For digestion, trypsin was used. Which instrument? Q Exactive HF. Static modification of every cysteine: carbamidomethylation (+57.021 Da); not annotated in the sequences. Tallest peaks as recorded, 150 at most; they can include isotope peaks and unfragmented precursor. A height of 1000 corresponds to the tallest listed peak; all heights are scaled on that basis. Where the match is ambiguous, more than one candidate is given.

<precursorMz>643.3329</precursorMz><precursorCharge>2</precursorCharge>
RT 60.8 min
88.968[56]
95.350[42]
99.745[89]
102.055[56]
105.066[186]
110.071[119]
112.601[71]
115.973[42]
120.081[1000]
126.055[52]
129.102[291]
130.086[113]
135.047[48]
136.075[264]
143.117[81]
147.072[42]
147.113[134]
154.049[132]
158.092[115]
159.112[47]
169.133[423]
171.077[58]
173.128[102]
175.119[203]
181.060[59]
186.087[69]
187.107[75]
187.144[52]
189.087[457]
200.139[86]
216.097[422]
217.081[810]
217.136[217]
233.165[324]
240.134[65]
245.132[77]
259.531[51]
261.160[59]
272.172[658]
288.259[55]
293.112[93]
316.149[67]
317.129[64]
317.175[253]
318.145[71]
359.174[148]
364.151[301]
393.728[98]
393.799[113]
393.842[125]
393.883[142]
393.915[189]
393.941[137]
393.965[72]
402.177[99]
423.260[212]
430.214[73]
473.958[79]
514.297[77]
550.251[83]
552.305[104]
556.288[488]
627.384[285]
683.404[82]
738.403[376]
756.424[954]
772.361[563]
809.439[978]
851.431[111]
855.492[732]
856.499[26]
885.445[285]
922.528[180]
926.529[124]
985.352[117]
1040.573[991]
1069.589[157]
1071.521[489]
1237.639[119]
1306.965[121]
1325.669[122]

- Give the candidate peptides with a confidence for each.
  SEFLASVEYLK
Est. probability: 90%

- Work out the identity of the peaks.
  [(102.06, "imm E"), (120.08, "imm F"), (129.10, "y1-H2O"), (130.09, "y1-NH3"), (136.08, "imm Y"), (147.11, "y1"), (189.09, "a2"), (217.08, "b2"), (316.15, "internal-SVE"), (364.15, "b3"), (423.26, "y3"), (552.31, "y4"), (738.40, "y6"), (809.44, "y7"), (922.53, "y8"), (1069.59, "y9")]
Likely co-fragmented peptide: SQWITDFYAR/2 at m/z 643.81, with y1 175.12, b2 216.10, b3 402.18, y4 556.29, y6 772.36, y7 885.45, y8 1071.52